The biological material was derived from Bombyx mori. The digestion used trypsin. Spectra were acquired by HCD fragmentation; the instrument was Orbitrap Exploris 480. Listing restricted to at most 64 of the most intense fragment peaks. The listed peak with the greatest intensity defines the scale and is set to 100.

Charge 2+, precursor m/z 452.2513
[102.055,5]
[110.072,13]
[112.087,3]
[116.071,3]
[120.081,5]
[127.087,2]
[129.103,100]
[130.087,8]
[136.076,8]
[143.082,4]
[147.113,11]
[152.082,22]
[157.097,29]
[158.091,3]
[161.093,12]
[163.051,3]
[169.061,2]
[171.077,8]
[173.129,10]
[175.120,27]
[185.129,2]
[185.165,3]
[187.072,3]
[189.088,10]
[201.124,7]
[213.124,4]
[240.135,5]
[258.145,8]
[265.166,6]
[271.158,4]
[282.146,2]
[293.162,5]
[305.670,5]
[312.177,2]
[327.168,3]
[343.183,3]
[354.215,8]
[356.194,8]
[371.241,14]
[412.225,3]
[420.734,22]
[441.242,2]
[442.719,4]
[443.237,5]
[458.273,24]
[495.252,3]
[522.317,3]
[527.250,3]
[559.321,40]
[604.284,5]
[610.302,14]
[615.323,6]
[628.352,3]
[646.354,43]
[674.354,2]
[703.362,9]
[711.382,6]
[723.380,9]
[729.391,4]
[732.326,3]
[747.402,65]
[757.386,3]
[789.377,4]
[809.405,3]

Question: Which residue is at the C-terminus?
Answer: Arginine, symbol R.

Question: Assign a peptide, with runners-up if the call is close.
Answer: GVTSTSPVR (99%)

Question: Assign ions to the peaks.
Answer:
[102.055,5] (?)
[110.072,13] (?)
[112.087,3] (immonium R-NH3)
[116.071,3] (?)
[120.081,5] (?)
[127.087,2] (?)
[129.103,100] (a2+)
[130.087,8] (?)
[136.076,8] (?)
[143.082,4] (?)
[147.113,11] (?)
[152.082,22] (?)
[157.097,29] (b2+)
[158.091,3] (y1-NH3+)
[161.093,12] (int(TS-CO))
[163.051,3] (?)
[169.061,2] (?)
[171.077,8] (int(TS-H2O))
[173.129,10] (int(VT-CO))
[175.120,27] (y1+)
[185.129,2] (?)
[185.165,3] (?)
[187.072,3] (?)
[189.088,10] (int(TS))
[201.124,7] (int(VT))
[213.124,4] (?)
[240.135,5] (b3-H2O+)
[258.145,8] (b3+)
[265.166,6] (?)
[271.158,4] (y5-H2O++)
[282.146,2] (?)
[293.162,5] (?)
[305.670,5] (?)
[312.177,2] (?)
[327.168,3] (b4-H2O+)
[343.183,3] (?)
[354.215,8] (y3-NH3+)
[356.194,8] (?)
[371.241,14] (y3+)
[412.225,3] (?)
[420.734,22] (?)
[441.242,2] (y4-NH3+)
[442.719,4] (?)
[443.237,5] (?)
[458.273,24] (y4+)
[495.252,3] (?)
[522.317,3] (?)
[527.250,3] (?)
[559.321,40] (y5+)
[604.284,5] (?)
[610.302,14] (?)
[615.323,6] (?)
[628.352,3] (?)
[646.354,43] (y6+)
[674.354,2] (?)
[703.362,9] (?)
[711.382,6] (?)
[723.380,9] (?)
[729.391,4] (?)
[732.326,3] (?)
[747.402,65] (y7+)
[757.386,3] (?)
[789.377,4] (?)
[809.405,3] (?)

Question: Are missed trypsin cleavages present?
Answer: Count: 0.

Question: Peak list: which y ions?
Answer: y1, y3, y4, y5, y6 and y7.